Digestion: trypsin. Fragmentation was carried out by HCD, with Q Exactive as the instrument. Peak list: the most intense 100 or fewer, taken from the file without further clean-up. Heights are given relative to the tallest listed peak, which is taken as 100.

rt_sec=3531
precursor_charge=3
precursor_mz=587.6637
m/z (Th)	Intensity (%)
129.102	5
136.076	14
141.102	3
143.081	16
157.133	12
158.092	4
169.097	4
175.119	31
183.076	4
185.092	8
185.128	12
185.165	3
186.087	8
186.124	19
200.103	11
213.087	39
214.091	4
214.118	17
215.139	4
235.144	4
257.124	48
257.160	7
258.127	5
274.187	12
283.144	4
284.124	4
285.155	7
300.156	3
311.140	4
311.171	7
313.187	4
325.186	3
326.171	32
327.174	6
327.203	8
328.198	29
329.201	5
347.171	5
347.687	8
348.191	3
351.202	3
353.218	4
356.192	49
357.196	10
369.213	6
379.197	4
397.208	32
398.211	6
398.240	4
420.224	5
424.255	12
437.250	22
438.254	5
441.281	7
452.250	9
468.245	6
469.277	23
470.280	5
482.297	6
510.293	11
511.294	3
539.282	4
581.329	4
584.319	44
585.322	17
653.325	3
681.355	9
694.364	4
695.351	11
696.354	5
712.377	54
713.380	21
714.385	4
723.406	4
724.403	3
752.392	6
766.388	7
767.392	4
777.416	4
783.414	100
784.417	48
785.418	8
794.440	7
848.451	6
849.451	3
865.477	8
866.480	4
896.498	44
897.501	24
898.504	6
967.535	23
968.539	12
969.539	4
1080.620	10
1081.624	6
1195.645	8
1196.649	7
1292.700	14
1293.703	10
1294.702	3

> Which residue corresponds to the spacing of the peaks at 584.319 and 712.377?
The spacing comes out at 128.058. That corresponds to glutamine (Q), residue mass 128.059.

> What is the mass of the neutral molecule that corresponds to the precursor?
Mass (neutral) 1759.969 Da, computed as (m/z − 1.00728) × 3.

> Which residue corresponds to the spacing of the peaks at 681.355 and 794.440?
A residue mass of 113.084, that of leucine or isoleucine (L/I), matches the observed gap of 113.085.

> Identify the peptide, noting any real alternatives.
{"AANIVPDLAIAQFYVR": 0.99}

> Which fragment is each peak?
immonium Y (136.076), b2 (143.081), internal LA-CO (157.133), y1-NH3 (158.092), y1 (175.119), internal PD-CO (185.092), internal LA (185.128), internal AN (186.087), internal AQ (200.103), internal PD (213.087), internal PD iso1 (214.091), b3 (257.124), y2-NH3 (257.160), b3 iso1 (258.127), y2 (274.187), internal FY-CO (283.144), internal DLA (300.156), internal FY (311.140), internal IAQ (313.187), internal PDL (326.171), internal PDL iso1 (327.174), internal NIV (327.203), internal AQF (347.171), internal PDLA (397.208), internal PDLA iso1 (398.211), internal ANIV (398.240), y3-NH3 (420.224), internal NIVP (424.255), y3 (437.250), y3 iso1 (438.254), a5 (441.281), b5-NH3 (452.250), b5 (469.277), b5 iso1 (470.280), internal PDLAI (510.293), internal PDLAI iso1 (511.294), internal PDLAIA (581.329), y4 (584.319), y4 iso1 (585.322), b7 (681.355), y5-NH3 (695.351), y5-NH3 iso1 (696.354), y5 (712.377), y5 iso1 (713.380), y5 iso2 (714.385), y6-NH3 (766.388), y6-NH3 iso1 (767.392), b8-NH3 (777.416), y6 (783.414), y6 iso1 (784.417), y6 iso2 (785.418), b8 (794.440), b9-NH3 (848.451), b9-NH3 iso1 (849.451), b9 (865.477), b9 iso1 (866.480), y7 (896.498), y7 iso1 (897.501), y7 iso2 (898.504), y8 (967.535), y8 iso1 (968.539), y8 iso2 (969.539), y9 (1080.620), y9 iso1 (1081.624), y10 (1195.645), y10 iso1 (1196.649), y11 (1292.700), y11 iso1 (1293.703), y11 iso2 (1294.702)

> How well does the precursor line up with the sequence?
Theoretical m/z = 587.6613, thus error = +4.1 ppm.

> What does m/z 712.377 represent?
m/z 712.377 represents y5, namely the last 5 residues (QFYVR), charge 1+.